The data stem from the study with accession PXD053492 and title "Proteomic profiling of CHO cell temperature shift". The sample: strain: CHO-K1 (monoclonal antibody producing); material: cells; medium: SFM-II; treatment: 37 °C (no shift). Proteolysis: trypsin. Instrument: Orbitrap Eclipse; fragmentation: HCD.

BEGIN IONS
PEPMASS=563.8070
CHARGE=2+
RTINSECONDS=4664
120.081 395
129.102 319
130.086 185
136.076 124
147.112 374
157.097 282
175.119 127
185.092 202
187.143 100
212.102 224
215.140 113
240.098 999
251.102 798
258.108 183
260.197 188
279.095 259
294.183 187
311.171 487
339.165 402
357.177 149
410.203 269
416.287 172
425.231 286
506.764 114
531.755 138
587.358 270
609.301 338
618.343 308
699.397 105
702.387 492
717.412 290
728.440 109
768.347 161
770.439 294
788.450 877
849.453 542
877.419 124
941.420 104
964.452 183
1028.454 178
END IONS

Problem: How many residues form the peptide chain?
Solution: A total of 11 residues.

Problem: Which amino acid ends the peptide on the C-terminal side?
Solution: Lysine (K).

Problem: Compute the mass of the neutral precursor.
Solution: Subtract 1.00728 from the m/z and multiply the result by 2: 1125.599 Da.

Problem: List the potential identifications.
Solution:
* SPGPAETVQLK, 0.99

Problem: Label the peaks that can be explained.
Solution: 788.45 = y7 | 311.17 = a4 | 339.17 = b4 | 147.11 = y1 | 129.10 = y1-H2O | 770.44 = y7-H2O | 717.41 = y6 | 157.10 = a2 | 410.20 = b5 | 185.09 = b2 | 260.20 = y2 | 130.09 = y1-NH3 | 699.40 = y6-H2O